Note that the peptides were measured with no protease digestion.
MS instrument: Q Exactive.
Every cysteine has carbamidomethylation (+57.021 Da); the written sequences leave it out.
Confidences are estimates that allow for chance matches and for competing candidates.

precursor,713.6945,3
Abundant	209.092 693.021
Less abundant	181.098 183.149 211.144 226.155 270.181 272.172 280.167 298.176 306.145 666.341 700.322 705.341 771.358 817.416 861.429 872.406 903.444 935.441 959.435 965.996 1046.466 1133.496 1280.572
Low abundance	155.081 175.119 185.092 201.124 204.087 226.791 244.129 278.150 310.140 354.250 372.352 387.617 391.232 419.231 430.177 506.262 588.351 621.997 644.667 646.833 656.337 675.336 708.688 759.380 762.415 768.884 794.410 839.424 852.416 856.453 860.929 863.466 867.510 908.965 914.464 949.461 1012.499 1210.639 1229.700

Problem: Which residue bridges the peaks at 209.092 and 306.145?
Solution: The step is 97.053; proline (P) has residue mass 97.053 and matches it.

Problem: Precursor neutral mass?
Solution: Neutral mass: 2138.062 Da; formula: (m/z − 1.00728) × 3.

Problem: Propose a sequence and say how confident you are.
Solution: (-17.03)-QPPLSPKKFSSSTANRGPCP (almost certain, 99%)

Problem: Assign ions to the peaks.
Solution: b2 at 209.09; int. PL-CO at 183.15; a2 at 181.10; y7 at 771.36; y9 at 959.44; b3 at 306.15; y10 at 1046.47; y11 at 1133.50; int. PLS at 298.18; int. PK at 226.16; y8 at 872.41; y12 at 1280.57; int. PL at 211.14; int. PLS-H2O at 280.17; y18(2+) at 966.00; y6 at 700.32; y15(2+) at 817.42; b5 at 506.26; int. LS at 201.12; a3 at 278.15; a4 at 391.23; b19(2+) at 1012.50; int. PKKFS at 588.35; y16(2+) at 860.93; y16-NH3(2+) at 852.42; b4 at 419.23; y14(2+) at 768.88; y17-NH3(2+) at 908.97; int. PKK at 354.25; int. SP at 185.09; y4 at 430.18; int. GP at 155.08

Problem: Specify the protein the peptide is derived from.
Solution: Phosphatidylinositol 3,4,5-trisphosphate 5-phosphatase 1 (Inpp5d, Q9ES52, Mus musculus), residues 968 to 987.

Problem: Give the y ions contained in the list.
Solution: y4, y6, y7, y8, y9, y10, y11, y12, y14, y15, y16 and y18.